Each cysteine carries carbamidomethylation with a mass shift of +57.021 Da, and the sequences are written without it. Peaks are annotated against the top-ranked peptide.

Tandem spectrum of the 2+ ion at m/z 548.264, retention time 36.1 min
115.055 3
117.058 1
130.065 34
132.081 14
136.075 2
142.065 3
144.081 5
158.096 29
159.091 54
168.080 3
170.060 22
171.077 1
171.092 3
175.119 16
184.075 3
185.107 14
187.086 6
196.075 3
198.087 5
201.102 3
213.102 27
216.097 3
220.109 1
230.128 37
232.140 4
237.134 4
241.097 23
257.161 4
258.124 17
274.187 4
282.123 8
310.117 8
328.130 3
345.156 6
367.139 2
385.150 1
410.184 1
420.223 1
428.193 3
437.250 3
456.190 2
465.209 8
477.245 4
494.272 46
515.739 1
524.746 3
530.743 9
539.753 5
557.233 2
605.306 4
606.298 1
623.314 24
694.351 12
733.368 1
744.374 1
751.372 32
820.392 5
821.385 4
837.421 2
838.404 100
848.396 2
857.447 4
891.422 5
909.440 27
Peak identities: 175.12: y1, 274.19: y2, 437.25: y3, 494.27: y4, 623.31: y5, 694.35: y6, 751.37: y7, 838.40: y8, 909.44: y9, 258.12: b2, 345.16: b3, 257.16: y2-NH3, 420.22: y3-NH3, 477.25: y4-NH3, 820.39: y8-H2O, 821.39: y8-NH3, 891.42: y9-H2O, 230.13: a2, 539.75: precursor-NH3(2+), 198.09: internal ASG-H2O, 216.10: internal ASG, 136.08: imm. Y, 159.09: imm. W
Sequences that fit:
1. WASGAQ[Deamidated]GYVR	confident
Molecular formula: C49H70N14O15 | Backbone bonds with an ion: 9 of 9 | Protein match: Nucleoside diphosphate-linked moiety X motif 6 (NUDT6, P53370) | Location: 28-37 | Species: Homo sapiens | Stretches of unproven order: none

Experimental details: The origin of the sample is Homo sapiens. Digestion enzyme: trypsin. Ions fragmented via HCD.